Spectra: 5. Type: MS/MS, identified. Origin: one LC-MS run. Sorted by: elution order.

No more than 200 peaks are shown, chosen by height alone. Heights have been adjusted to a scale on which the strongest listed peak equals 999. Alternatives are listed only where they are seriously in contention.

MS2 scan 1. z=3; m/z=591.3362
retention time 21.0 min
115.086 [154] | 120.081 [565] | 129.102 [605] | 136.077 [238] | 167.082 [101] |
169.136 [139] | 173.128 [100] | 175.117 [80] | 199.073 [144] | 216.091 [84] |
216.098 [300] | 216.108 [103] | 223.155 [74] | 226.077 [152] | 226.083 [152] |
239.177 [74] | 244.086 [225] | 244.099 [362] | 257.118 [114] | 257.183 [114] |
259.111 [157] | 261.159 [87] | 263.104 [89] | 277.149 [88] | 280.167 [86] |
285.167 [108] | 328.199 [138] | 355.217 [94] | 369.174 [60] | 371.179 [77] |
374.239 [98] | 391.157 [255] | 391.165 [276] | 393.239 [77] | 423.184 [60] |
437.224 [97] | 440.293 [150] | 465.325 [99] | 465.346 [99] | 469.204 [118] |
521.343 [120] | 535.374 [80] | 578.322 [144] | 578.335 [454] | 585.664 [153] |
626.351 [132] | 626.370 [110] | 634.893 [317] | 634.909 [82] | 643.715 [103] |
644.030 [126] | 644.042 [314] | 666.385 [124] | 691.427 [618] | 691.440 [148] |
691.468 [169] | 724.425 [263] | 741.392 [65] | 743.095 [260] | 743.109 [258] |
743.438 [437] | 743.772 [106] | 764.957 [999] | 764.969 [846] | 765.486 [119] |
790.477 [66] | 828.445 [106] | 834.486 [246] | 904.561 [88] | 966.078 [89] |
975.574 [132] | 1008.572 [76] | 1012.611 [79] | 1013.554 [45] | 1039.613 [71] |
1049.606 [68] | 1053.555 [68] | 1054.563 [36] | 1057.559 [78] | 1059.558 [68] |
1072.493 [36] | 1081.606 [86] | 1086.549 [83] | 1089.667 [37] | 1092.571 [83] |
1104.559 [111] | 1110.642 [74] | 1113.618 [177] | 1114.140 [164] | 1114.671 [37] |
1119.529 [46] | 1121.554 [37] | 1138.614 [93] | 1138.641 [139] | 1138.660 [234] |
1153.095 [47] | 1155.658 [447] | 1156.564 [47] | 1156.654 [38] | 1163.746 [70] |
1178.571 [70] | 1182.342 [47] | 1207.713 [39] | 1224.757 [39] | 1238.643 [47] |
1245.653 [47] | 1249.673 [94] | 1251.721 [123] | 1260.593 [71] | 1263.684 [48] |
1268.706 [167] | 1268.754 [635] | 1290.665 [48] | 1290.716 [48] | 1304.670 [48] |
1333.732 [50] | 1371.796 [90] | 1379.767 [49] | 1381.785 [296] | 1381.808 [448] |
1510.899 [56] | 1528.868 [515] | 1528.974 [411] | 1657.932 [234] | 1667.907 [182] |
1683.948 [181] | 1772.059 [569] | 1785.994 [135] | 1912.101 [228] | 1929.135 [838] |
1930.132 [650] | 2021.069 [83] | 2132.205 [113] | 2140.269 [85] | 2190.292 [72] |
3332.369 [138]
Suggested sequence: NEFILYAVRKSIYR [0.99]
Precursor error: +4.9 ppm
Backbone bonds with an ion: 7 of 13
Taxon: Homo sapiens
Explained peaks:
120.08	imm(F)
136.08	imm(Y)
175.12	y(1)
216.10	a(2)
226.08	b(2)-H2O
244.10	b(2)
374.24	int(FIL)
391.17	b(3)
578.34	y(9)^2
585.66	prec-NH3^3
626.37	y(10)-NH3^2
634.89	y(10)^2
666.39	y(5)
691.43	y(11)^2
764.96	y(12)^2
904.56	y(7)-NH3
975.57	y(8)-NH3
1138.64	y(9)-NH3
1155.66	y(9)
1156.65	y(9) M+1
1251.72	y(10)-NH3
1268.75	y(10)
1304.67	b(11)-NH3
1381.81	y(11)
1510.90	y(12)-H2O
1528.87	y(12)
1657.93	y(13)

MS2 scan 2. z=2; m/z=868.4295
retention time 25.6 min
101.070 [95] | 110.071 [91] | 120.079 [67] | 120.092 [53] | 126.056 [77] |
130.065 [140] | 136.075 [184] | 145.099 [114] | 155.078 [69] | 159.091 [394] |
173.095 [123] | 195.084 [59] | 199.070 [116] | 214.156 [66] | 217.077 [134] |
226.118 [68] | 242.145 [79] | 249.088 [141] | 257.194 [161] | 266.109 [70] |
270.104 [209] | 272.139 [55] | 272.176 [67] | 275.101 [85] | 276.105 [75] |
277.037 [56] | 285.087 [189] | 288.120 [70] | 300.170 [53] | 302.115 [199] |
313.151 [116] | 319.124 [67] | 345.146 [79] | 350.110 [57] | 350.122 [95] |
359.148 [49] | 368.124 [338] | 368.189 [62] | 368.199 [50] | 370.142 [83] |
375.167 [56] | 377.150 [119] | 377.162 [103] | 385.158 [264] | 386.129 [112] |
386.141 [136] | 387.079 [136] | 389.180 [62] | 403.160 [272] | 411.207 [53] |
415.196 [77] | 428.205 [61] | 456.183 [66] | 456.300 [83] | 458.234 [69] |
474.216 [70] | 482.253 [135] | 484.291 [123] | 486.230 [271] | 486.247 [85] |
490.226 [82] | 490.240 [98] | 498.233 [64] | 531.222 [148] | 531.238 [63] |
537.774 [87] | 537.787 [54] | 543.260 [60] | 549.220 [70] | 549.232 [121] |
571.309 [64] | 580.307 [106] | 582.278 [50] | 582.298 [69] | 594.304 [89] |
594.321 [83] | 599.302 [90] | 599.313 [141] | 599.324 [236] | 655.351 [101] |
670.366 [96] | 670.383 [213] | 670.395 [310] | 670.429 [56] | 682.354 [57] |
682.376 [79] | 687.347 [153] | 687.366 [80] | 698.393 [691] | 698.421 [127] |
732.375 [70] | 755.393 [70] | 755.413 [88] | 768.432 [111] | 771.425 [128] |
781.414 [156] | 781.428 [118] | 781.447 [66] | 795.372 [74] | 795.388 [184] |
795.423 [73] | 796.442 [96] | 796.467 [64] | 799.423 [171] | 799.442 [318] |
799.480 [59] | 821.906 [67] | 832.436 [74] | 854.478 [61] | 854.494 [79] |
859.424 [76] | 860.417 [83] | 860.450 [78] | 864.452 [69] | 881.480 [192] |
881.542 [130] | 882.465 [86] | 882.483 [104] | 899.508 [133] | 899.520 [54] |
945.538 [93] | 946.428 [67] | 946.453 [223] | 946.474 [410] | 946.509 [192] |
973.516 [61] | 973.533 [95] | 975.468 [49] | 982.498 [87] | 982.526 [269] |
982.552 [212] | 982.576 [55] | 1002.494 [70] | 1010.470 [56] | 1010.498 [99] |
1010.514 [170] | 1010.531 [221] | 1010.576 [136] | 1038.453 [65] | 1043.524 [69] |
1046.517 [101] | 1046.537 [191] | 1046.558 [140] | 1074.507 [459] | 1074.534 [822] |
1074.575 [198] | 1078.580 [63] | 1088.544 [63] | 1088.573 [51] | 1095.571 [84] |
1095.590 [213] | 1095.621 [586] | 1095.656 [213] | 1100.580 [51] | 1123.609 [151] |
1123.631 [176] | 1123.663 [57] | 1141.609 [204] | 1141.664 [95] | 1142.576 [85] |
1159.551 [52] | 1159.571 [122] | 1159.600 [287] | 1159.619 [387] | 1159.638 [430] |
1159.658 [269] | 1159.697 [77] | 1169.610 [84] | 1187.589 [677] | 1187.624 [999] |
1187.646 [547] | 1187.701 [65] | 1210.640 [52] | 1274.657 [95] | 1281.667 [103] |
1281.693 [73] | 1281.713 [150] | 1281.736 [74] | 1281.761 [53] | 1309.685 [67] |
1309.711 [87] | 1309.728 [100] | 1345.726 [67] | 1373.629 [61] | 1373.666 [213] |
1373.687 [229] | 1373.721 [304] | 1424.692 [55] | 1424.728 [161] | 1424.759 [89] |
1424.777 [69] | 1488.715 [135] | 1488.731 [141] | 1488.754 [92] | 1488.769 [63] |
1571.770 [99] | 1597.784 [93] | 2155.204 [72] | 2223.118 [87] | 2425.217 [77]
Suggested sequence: VDDRLVTM(+15.99)QIWDTAG [0.99]
Precursor error: +11.4 ppm
Backbone bonds with an ion: 10 of 14
Taxon: Homo sapiens
Explained peaks:
101.07	imm(Q)
159.09	imm(W)
270.10	int(DTA-H2O)
288.12	int(DTA)
345.15	y(4)-H2O
377.15	int(TM(+15.99)Q)
389.18	int(M(+15.99)QI)
403.16	int(WDT)
415.20	int(IWD)
458.23	a(4)
484.29	int(DRLV)
486.23	b(4)
490.23	int(TM(+15.99)QI)
531.22	y(5)-H2O
537.77	b(9)^2
543.26	int(QIWD)
549.23	y(5)
582.30	b(5)-NH3
594.30	b(10)^2
599.31	b(5)
670.38	a(6)
687.35	b(11)^2
698.39	b(6)
771.43	a(7)
781.41	b(7)-H2O
795.39	b(13)^2
799.42	b(7)
821.91	b(14)-H2O^2
859.42	prec-H2O^2
882.47	b(8)-CH4SO
946.47	b(8)
1010.53	b(9)-CH4SO
1038.45	y(9)
1046.54	a(9)
1074.53	b(9)
1123.61	b(10)-CH4SO
1159.62	a(10)
1169.61	b(10)-H2O
1187.62	b(10)
1309.69	b(11)-CH4SO
1373.69	b(11)
1424.73	b(12)-CH4SO
1488.72	b(12)
1571.77	b(13)-H2O

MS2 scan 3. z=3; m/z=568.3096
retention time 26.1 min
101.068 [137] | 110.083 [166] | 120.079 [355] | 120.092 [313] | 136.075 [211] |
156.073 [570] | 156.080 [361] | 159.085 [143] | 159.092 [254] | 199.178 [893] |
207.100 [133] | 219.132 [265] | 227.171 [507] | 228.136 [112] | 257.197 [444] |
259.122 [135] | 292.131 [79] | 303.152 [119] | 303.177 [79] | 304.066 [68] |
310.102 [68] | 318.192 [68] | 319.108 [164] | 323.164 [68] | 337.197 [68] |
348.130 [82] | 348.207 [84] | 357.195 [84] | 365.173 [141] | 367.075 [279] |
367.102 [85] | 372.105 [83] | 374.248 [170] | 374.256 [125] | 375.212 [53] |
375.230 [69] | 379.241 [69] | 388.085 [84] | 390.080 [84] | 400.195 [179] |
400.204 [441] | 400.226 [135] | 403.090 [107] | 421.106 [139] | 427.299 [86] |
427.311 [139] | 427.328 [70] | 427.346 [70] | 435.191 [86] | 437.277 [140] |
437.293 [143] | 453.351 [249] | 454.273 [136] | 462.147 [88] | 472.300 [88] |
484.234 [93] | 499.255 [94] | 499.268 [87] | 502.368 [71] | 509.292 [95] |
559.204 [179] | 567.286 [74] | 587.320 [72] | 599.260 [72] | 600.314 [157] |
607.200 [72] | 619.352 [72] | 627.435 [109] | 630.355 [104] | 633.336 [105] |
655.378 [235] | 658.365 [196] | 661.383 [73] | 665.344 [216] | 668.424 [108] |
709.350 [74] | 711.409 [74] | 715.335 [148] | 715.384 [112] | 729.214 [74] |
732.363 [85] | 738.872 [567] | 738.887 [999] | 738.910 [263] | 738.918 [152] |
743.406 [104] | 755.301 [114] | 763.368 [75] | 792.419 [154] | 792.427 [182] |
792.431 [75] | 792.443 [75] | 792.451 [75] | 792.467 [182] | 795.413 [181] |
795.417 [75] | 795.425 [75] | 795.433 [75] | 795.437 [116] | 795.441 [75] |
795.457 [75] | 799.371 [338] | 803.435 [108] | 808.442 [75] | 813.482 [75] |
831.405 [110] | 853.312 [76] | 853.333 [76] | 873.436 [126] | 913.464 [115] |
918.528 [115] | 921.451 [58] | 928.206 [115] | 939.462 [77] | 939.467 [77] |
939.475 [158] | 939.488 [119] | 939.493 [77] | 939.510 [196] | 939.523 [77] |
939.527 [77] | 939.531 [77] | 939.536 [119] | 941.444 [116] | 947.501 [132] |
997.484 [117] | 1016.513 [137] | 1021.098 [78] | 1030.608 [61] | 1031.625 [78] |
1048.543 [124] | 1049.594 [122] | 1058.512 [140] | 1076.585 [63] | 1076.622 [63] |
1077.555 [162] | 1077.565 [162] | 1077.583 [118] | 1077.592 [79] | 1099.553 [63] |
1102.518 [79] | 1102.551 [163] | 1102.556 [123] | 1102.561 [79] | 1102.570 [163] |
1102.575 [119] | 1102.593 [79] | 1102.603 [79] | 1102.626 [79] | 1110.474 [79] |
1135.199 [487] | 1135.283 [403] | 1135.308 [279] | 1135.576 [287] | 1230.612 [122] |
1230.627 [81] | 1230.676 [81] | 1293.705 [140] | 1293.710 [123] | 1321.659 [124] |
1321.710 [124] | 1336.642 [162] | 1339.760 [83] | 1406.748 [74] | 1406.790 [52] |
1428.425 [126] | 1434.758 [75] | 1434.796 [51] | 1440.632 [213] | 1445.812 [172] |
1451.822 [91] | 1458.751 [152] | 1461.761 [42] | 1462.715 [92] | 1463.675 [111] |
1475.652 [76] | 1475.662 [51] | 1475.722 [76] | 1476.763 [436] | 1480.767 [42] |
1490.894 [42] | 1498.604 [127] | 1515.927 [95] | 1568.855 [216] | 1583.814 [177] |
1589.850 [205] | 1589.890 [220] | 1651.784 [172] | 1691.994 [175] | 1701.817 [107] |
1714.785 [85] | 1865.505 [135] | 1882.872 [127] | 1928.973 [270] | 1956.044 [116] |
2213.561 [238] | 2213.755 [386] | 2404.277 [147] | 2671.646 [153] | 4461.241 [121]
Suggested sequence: ILFVQYFHRVPFH [0.99]
Precursor error: -4.3 ppm
Backbone bonds with an ion: 12 of 12
Taxon: Homo sapiens
Explained peaks:
101.07	imm(Q)
120.08	imm(F)
136.08	imm(Y)
156.08	y(1)
199.18	a(2)
227.17	b(2)
303.15	y(2)
374.25	b(3)
400.20	y(3)
499.27	y(4)
655.38	y(5)
665.34	y(10)^2
738.89	y(11)^2
792.43	y(6)
795.41	y(12)^2
939.49	y(7)
1048.54	b(8)
1102.56	y(8)
1230.61	y(9)
1476.76	y(11)
1589.85	y(12)

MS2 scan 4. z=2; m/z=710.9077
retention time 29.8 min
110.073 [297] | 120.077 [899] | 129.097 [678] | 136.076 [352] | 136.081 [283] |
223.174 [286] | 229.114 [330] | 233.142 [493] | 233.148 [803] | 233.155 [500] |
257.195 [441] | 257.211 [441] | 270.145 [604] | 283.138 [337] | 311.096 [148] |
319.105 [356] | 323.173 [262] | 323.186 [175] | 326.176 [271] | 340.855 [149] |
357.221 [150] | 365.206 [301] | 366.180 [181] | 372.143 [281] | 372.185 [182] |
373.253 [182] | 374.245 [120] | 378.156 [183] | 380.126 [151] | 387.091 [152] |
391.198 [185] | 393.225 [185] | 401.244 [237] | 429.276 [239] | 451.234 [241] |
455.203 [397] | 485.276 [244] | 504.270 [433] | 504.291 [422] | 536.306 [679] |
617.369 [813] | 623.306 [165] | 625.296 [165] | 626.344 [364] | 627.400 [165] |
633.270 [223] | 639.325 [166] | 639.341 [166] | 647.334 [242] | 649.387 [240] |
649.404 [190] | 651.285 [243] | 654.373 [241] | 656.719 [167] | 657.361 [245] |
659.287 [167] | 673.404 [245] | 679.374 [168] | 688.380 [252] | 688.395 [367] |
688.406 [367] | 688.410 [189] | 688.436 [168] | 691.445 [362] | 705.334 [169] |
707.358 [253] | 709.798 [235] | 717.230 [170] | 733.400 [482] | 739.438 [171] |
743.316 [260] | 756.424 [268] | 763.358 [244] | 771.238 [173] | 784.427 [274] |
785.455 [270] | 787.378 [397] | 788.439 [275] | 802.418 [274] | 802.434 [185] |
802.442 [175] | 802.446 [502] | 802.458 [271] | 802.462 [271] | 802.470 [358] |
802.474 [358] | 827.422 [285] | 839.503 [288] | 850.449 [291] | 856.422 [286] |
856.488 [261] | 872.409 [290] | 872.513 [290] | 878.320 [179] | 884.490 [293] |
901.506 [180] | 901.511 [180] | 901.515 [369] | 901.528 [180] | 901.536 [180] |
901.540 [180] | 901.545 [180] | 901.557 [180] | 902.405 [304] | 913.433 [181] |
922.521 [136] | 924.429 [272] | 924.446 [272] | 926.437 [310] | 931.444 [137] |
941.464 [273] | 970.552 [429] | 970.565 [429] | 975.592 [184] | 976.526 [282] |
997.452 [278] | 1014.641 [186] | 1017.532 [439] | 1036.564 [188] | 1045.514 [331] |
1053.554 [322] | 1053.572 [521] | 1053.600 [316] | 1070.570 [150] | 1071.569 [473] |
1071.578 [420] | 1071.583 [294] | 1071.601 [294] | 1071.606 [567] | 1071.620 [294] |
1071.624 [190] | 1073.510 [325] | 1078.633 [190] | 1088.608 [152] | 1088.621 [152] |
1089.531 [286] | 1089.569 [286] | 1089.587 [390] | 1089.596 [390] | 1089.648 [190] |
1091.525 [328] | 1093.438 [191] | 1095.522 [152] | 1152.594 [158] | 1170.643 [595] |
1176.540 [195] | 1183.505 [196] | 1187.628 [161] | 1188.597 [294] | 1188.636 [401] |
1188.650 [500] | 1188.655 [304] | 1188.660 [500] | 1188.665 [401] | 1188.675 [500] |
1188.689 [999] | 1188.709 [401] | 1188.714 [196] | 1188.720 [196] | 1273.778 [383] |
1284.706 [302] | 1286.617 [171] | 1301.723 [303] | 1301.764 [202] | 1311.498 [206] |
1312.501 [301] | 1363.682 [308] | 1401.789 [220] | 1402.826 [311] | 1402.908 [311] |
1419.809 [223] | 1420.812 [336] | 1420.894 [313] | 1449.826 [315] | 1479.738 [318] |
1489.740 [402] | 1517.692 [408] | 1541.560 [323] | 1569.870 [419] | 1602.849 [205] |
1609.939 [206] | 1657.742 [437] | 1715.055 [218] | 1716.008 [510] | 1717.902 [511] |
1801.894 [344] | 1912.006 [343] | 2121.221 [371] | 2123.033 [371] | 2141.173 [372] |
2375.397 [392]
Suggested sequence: LDKFLANVSTVLT [0.99]
Precursor error: +2.5 ppm
Backbone bonds with an ion: 11 of 12
Taxon: Bos taurus
Explained peaks:
229.11	b(2)
233.15	y(2)
357.22	b(3)
372.19	int(ANVS)
391.20	int(DKF)
393.23	b(7)-NH3^2
401.24	int(STVL)
504.29	b(4)
536.31	b(10)-H2O^2
617.37	b(5)
654.37	y(12)^2
688.41	b(6)
733.40	y(7)
784.43	b(7)-H2O
802.45	b(7)
884.49	b(8)-NH3
901.52	b(8)
970.55	b(9)-H2O
1071.58	b(10)-H2O
1089.60	b(10)
1170.64	b(11)-H2O
1188.66	b(11)
1284.71	b(12)-NH3
1301.72	b(12)
1420.81	prec

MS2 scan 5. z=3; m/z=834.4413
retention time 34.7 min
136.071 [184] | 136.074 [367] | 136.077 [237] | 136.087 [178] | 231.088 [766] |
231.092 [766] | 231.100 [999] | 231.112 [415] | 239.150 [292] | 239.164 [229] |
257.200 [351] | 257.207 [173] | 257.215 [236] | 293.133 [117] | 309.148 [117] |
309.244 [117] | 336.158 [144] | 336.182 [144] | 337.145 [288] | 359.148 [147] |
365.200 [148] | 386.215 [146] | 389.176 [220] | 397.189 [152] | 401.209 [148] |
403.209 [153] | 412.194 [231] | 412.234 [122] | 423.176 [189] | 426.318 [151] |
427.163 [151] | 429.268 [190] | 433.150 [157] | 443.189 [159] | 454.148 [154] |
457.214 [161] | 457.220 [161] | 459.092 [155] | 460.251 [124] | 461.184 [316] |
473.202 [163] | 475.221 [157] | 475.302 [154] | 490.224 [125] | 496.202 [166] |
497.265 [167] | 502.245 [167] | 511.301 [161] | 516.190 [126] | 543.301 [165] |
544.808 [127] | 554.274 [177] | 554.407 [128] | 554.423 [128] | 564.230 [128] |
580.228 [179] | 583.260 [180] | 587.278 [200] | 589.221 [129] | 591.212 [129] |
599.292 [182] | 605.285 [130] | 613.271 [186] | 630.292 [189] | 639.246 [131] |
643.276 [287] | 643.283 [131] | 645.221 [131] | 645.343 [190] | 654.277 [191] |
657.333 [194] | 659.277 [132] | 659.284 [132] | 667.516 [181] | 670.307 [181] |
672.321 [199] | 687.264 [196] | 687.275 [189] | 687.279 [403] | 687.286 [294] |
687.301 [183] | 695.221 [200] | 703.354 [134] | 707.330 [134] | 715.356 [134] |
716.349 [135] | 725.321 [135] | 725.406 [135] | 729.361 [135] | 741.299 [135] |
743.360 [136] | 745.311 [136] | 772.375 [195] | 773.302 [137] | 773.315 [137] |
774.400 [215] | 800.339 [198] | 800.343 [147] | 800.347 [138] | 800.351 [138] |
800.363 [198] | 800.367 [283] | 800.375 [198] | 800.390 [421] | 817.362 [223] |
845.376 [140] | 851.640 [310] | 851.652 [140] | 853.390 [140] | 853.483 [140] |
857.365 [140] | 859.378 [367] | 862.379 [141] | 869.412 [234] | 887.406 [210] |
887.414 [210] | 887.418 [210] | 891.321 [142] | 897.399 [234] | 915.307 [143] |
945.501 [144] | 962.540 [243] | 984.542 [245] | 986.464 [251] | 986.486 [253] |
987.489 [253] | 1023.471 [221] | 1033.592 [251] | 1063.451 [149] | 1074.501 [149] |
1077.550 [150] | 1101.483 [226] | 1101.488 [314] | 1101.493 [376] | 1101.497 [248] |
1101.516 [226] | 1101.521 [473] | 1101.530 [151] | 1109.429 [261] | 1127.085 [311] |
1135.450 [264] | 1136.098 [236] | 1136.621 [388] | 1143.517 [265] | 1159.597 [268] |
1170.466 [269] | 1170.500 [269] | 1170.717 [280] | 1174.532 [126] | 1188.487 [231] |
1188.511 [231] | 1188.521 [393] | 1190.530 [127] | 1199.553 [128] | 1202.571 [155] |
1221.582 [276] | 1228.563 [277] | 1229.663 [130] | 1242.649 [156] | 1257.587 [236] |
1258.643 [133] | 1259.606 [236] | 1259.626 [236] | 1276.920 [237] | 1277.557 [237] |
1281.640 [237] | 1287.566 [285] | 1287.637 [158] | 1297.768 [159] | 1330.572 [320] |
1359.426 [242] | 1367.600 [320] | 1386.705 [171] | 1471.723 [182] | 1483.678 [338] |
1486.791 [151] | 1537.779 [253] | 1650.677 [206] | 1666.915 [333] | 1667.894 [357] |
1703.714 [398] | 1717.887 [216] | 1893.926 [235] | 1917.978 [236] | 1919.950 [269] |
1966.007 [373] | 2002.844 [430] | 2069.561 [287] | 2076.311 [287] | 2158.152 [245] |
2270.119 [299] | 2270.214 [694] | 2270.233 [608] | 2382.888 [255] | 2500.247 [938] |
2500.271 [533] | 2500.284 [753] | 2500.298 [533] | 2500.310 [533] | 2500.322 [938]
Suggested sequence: DRDNWISVDSVTSEIKLAKLPD [0.90]
Precursor error: +8.4 ppm
Backbone bonds with an ion: 10 of 21
Taxon: Homo sapiens
Explained peaks:
231.10	y(2)
543.30	y(5)
659.28	a(5)
687.29	b(5)
772.38	a(6)
800.37	b(6)
887.41	b(7)
986.46	b(8)
1101.50	b(9)
1127.09	b(20)-H2O^2
1136.10	b(20)^2
1170.50	b(10)-H2O
1188.52	b(10)
1259.61	a(11)
1287.57	b(11)
2158.15	b(19)

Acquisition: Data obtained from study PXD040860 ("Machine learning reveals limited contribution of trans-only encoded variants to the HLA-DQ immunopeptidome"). The specimen is from Homo sapiens. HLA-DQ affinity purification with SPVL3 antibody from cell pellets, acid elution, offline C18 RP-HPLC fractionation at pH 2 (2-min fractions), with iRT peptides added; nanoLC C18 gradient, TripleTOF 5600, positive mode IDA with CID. The sample: run type: fraction series; strain: IHW09060; material: HLA-homozygous B lymphoblastoid cells; medium: RPMI with 15% fetal bovine serum and sodium pyruvate; extract: HLA-DQ-bound peptides (SPVL3 antibody affinity eluate); fraction: RP-HPLC fraction 24. Keep in mind that nobody digested this sample with a protease before measuring it. MS instrument: TripleTOF 5600.